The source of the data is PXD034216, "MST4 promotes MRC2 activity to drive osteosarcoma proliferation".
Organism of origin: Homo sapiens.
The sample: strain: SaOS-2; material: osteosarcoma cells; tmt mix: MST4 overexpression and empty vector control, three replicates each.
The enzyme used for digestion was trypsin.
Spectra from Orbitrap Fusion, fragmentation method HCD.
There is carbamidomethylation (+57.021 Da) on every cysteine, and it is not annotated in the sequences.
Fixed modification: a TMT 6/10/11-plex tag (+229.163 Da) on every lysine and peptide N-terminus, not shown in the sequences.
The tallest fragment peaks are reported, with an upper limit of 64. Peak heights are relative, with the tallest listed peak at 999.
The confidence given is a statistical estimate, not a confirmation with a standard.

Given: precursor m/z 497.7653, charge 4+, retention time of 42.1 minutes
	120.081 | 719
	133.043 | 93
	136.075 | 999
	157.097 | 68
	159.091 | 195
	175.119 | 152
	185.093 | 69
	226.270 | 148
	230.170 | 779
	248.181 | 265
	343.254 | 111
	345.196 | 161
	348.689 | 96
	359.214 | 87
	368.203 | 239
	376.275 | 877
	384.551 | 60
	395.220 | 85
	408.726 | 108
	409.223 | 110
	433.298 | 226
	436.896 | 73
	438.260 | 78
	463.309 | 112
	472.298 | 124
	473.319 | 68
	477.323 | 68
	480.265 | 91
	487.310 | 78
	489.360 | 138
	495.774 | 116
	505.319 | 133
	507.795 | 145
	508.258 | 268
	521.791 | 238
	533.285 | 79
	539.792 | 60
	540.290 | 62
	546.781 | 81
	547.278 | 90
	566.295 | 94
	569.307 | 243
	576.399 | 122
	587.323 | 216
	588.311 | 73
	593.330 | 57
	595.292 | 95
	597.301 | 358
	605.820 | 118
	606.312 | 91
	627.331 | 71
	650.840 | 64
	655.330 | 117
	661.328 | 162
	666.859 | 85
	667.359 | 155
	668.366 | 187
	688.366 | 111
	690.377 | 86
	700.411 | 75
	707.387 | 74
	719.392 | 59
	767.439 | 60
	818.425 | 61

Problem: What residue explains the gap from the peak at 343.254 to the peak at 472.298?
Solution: Gap 129.044: glutamate (E), residue mass 129.043.

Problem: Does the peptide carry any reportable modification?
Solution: None.

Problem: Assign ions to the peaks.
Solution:
376.275	y1
505.319	y2
438.260	y5^2
495.774	y6^2
569.307	y7^2
650.840	y8^2
343.254	b1
472.298	b2
587.323	b3
688.366	b4
487.310	y2-H2O
120.081	imm. F
136.075	imm. Y
230.170	tag ion

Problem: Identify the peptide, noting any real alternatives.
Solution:
#1 LEDTYFDRDVEK | confident

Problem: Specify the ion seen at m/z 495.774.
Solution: Identity of m/z 495.774: y6^2 - the last 6 residues (DRDVEK), charge 2+.

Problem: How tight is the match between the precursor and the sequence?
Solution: The mass error is +0.8 ppm, as the calculated m/z is 497.7649.

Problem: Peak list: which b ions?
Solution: b1, b2, b3 and b4.